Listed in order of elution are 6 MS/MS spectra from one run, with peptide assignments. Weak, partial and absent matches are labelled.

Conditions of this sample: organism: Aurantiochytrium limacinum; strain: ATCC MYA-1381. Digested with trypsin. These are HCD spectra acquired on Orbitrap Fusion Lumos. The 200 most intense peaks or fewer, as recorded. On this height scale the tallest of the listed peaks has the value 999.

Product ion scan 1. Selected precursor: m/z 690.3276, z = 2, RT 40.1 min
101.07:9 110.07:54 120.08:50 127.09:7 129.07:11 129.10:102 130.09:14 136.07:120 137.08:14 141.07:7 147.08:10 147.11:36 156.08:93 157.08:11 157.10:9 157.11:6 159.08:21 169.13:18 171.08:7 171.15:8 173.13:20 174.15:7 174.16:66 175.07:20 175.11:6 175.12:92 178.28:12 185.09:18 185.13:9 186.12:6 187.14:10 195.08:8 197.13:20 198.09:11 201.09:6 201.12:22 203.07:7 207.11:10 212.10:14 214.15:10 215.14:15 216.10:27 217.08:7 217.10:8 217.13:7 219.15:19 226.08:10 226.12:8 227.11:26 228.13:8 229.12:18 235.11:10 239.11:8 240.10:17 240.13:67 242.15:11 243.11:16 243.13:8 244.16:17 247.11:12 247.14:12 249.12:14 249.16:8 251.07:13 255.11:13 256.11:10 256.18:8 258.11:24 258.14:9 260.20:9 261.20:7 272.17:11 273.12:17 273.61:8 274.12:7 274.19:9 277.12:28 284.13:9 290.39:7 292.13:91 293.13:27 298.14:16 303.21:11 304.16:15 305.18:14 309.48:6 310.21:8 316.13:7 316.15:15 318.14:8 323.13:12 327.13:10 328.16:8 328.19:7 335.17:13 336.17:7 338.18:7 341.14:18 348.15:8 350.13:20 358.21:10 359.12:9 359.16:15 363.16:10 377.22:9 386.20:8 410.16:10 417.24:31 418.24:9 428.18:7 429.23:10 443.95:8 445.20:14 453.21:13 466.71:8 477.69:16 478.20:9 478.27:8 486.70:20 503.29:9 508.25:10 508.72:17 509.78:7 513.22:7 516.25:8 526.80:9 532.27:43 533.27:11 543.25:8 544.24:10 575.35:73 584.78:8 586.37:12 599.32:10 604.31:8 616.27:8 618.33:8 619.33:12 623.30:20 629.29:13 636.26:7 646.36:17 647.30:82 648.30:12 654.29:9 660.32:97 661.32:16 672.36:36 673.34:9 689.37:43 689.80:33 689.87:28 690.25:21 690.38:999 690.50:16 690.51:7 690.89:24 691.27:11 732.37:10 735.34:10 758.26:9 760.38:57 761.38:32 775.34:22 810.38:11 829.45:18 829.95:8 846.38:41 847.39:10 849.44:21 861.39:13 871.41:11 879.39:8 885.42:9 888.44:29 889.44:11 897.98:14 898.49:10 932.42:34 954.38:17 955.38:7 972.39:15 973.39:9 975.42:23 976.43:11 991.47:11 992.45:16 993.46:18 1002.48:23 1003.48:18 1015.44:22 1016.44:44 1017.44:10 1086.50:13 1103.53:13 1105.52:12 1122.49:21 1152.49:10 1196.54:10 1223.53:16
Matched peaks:
Imm-Q: 101.07
a2: 147.08
y1-H2O: 157.11
b2: 175.07
y1: 175.12
b3-H2O: 258.11
y2: 304.16
b4-H2O: 359.16
y3: 417.24
y3 13C: 418.24
y4: 532.27
y4 13C: 533.27
y5: 647.30
y5 13C: 648.30
y6: 760.38
y6 13C: 761.38
y7-NH3: 871.41
y7: 888.44
y7 13C: 889.44
y8: 1002.48
y8 13C: 1003.48
y9-NH3: 1086.50
y9: 1103.53
Sequence: SSTTNQLDDLER via the M+1 peak
Assignment confidence: 0.99

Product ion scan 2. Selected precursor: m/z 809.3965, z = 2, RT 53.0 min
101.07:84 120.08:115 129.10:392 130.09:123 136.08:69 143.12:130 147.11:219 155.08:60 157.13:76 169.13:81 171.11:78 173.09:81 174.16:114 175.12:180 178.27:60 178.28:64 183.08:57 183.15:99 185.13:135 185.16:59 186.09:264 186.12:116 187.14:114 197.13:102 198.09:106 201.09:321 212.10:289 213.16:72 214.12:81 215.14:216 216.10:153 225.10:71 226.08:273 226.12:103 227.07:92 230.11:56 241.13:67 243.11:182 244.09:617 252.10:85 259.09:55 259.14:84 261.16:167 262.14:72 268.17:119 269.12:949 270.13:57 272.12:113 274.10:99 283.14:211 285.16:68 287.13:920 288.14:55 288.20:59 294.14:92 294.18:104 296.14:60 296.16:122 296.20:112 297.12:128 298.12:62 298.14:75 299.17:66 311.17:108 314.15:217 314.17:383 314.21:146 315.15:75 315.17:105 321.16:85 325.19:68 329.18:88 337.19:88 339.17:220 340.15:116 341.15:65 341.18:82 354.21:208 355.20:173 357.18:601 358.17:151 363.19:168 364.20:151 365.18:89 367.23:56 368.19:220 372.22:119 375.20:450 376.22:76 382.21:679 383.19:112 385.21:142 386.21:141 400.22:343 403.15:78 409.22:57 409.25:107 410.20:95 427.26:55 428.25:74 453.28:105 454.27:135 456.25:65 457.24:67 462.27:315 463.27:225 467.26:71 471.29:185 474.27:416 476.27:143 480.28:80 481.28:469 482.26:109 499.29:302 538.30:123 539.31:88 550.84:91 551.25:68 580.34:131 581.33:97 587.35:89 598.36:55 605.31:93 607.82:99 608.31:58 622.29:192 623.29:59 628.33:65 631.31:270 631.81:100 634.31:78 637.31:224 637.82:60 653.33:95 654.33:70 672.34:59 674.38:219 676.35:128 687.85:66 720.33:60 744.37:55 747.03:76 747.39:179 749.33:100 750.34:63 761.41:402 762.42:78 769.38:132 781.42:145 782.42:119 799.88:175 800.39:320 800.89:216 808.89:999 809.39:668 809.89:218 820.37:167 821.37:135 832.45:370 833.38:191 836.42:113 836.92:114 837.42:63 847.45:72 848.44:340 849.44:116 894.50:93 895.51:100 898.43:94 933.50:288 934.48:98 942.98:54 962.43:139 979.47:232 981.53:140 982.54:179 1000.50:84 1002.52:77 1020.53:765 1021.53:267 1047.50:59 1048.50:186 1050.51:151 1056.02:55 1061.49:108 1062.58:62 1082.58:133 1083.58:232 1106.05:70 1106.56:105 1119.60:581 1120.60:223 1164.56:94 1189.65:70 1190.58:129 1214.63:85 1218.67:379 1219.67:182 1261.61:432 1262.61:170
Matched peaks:
a1: 101.07
y1-H2O: 129.10
y1-NH3: 130.09
y1: 147.11
a2: 216.10
b2-H2O: 226.08
b2-NH3: 227.07
b2: 244.09
int AAE: 272.12
int PNA: 283.14
int LPN: 325.19
a3: 329.18
b3-H2O: 339.17
b3-NH3: 340.15
b3: 357.18
y4: 476.27
b5-NH3: 551.25
y5: 605.31
b6-NH3: 622.29
b6-NH3 13C: 623.29
y12²⁺: 631.31
y12²⁺ 13C: 631.81
y6: 676.35
y13²⁺: 687.85
y7: 747.39
prec-H2O²⁺: 800.39
prec-H2O²⁺ 13C: 800.89
prec²⁺: 809.39
prec²⁺ 13C: 809.89
y8: 848.44
y8 13C: 849.44
y9: 979.47
y10: 1050.51
y11: 1164.56
y12: 1261.61
y12 13C: 1262.61
Sequence: QDLPNAMTAAEVTD[+14.0157]K
Assignment confidence: 0.45
Not ruled out: QDLPNAMTAAE[+14.0157]VTDK, probability 0.25; anything else, probability 0.30

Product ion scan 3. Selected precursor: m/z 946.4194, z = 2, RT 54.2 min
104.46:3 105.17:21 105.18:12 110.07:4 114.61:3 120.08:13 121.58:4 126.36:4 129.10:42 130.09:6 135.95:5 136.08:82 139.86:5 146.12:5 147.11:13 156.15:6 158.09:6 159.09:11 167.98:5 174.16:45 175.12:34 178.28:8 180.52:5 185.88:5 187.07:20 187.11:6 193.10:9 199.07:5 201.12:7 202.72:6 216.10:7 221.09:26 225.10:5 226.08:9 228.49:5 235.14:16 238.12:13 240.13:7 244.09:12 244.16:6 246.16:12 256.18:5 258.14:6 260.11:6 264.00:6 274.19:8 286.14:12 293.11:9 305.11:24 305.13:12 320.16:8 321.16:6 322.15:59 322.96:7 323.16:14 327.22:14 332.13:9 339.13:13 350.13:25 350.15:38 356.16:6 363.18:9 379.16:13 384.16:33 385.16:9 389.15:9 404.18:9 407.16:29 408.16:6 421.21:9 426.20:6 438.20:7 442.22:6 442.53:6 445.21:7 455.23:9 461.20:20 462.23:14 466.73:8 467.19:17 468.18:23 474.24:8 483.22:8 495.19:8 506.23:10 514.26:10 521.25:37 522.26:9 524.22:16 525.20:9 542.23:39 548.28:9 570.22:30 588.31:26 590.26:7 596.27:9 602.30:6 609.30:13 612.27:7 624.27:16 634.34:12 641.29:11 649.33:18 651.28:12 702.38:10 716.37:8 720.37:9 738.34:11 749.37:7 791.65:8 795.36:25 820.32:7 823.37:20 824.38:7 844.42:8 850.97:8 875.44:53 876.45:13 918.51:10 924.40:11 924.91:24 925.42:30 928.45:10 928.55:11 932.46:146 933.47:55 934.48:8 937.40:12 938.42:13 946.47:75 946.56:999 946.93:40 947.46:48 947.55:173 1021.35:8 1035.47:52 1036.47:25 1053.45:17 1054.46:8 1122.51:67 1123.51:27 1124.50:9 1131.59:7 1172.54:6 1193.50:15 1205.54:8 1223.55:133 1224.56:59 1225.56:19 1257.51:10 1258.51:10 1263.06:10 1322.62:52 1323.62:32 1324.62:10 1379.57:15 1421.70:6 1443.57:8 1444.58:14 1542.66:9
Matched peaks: -
Sequence: unassigned

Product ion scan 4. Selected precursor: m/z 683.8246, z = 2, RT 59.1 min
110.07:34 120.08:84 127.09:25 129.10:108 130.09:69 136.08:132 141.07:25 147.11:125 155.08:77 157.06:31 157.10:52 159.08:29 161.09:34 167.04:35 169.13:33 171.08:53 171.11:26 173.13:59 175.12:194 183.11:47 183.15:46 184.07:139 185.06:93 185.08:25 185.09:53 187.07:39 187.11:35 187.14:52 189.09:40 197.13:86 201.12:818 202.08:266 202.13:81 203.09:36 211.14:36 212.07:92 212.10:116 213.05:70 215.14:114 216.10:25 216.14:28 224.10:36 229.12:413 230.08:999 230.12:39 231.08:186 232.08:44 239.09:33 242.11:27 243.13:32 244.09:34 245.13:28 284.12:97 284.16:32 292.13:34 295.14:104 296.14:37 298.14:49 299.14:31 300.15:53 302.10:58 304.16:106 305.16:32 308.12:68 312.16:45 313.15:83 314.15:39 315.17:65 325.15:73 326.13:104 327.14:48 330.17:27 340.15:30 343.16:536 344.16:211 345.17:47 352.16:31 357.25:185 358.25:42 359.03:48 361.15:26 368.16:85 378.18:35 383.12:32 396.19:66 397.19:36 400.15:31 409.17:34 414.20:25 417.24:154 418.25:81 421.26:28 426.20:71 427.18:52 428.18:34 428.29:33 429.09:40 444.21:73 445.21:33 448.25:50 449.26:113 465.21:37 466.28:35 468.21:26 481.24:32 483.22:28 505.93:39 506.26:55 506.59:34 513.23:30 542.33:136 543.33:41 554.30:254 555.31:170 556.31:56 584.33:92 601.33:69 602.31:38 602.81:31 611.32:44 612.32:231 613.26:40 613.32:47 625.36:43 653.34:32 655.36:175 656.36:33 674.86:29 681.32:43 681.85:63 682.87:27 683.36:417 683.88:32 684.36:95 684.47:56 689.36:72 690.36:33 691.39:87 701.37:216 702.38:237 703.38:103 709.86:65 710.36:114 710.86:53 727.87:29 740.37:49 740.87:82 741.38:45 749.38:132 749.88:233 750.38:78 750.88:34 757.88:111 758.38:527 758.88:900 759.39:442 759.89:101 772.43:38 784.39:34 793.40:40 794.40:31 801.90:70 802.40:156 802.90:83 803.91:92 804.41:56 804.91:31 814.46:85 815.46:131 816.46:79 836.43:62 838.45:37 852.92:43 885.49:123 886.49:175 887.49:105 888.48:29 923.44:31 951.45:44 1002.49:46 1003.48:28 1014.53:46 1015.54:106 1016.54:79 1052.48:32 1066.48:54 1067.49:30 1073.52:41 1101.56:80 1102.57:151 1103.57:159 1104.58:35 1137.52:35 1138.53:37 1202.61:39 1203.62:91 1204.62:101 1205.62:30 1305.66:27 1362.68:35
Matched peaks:
Imm-F: 120.08
y1-H2O: 129.10
y1-NH3: 130.09
y1: 147.11
a2: 201.12
a2 13C: 202.13
b2: 229.12
b2 13C: 230.12
b3: 300.15
y3: 357.25
y3 13C: 358.25
y4: 428.29
y6: 542.33
y6 13C: 543.33
y7-CH4SO: 625.36
y7: 689.36
y7 13C: 690.36
y8-CH4SO: 772.43
y8: 836.43
y9: 951.45
y10-CH4SO: 1002.49
y10-CH4SO 13C: 1003.48
y10: 1066.48
y10 13C: 1067.49
y11-CH4SO: 1073.52
y11: 1137.52
y11 13C: 1138.53
Sequence: DLADDFM[+15.9949]GGAPIK via the M+1 peak
Assignment confidence: 0.95

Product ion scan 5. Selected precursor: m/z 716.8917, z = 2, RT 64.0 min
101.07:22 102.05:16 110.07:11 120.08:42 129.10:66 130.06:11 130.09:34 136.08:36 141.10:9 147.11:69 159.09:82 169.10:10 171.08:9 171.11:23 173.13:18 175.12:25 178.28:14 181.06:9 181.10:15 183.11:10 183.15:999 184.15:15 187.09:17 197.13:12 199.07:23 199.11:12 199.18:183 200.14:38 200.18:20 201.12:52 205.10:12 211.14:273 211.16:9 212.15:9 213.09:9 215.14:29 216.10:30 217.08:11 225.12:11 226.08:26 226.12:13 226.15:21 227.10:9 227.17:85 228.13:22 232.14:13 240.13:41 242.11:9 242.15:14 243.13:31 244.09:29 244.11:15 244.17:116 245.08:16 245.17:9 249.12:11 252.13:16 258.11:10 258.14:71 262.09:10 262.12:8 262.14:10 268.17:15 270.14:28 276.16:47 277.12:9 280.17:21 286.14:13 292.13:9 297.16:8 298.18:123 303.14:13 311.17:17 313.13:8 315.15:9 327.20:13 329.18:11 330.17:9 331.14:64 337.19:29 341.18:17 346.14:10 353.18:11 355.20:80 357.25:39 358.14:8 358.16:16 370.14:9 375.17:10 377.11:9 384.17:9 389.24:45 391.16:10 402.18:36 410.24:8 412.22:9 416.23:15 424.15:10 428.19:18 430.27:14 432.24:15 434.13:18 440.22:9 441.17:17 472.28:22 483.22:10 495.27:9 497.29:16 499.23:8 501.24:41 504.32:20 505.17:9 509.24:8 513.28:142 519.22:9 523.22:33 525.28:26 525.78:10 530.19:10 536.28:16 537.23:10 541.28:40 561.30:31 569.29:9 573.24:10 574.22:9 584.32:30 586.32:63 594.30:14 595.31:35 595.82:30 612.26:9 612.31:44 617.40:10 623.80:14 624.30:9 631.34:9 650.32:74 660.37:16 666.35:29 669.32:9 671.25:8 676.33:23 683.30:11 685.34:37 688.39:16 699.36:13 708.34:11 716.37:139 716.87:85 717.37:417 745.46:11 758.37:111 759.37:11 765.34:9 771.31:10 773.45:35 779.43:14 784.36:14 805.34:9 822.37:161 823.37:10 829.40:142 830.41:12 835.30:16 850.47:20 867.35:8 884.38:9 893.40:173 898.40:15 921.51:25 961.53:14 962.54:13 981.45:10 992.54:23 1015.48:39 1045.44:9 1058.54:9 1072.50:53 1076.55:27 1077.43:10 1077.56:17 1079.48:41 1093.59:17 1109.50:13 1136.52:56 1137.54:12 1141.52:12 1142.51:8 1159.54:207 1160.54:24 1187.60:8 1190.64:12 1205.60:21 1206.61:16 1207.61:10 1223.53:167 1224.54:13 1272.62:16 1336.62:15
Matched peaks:
Imm-Q: 101.07
Imm-E: 102.05
Imm-F: 120.08
y1-H2O: 129.10
y1-NH3: 130.09
y1: 147.11
a2: 199.18
a2 13C: 200.18
y2-H2O: 226.15
b2: 227.17
y2: 244.17
y2 13C: 245.17
y3: 357.25
y4: 504.32
y10-H2O²⁺: 594.30
y5: 617.40
y6: 745.46
y8: 961.53
y8 13C: 962.54
y9-H2O: 1058.54
y9: 1076.55
y9 13C: 1077.56
y10-H2O: 1187.60
y10: 1205.60
y10 13C: 1206.61
y10 13C2: 1207.61
Sequence: ILEDSEQLFLPK via the M+1 peak
Assignment confidence: 0.90

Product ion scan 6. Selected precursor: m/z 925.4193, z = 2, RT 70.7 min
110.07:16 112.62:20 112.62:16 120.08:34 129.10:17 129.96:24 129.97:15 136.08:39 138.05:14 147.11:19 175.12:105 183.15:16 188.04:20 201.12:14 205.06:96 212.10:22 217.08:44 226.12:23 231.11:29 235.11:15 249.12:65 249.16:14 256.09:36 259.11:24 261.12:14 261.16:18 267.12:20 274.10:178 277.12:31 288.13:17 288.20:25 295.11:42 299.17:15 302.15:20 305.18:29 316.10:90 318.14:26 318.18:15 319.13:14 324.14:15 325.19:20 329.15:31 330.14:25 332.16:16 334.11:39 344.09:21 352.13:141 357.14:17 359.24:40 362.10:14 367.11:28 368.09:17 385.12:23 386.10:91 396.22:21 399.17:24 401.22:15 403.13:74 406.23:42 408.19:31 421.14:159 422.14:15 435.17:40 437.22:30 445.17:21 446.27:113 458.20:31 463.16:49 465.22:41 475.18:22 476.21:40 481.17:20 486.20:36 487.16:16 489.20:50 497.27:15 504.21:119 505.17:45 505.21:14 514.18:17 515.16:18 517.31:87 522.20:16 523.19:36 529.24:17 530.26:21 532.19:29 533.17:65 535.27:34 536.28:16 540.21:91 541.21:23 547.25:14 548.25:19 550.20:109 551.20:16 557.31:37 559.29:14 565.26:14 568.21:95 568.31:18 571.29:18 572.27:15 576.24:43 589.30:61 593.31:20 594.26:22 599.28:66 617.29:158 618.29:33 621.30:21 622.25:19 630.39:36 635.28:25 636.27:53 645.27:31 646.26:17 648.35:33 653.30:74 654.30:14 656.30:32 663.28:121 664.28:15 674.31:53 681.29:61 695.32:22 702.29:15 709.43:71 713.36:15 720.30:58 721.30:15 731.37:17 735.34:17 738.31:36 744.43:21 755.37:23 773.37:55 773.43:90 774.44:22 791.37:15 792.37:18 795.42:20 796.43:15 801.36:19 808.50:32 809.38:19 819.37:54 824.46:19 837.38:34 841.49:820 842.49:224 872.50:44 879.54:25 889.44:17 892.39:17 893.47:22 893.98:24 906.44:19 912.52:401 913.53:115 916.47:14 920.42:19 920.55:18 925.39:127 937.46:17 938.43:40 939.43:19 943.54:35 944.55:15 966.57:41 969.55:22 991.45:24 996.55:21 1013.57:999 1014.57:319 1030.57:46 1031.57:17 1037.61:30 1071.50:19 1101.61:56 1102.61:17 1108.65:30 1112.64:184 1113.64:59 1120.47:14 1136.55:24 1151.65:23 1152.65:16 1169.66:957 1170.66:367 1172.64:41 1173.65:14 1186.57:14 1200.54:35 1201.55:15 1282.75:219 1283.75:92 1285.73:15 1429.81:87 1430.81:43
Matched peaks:
Imm-F: 120.08
y1-H2O: 129.10
y1: 147.11
y2-NH3: 201.12
a2: 249.12
b2-H2O: 259.11
b2: 277.12
y3: 305.18
b3-H2O: 330.14
y4: 406.23
b4-H2O: 445.17
y5: 535.27
y6: 648.35
y7: 795.42
y7 13C: 796.43
y9: 1071.50
y10-CH4SO: 1136.55
y10: 1200.54
y10 13C: 1201.55
Sequence: EFADSVEM[+15.9949]EFLETSAK via the M+1 peak
Assignment confidence: 0.60
Not ruled out: anything else, probability 0.40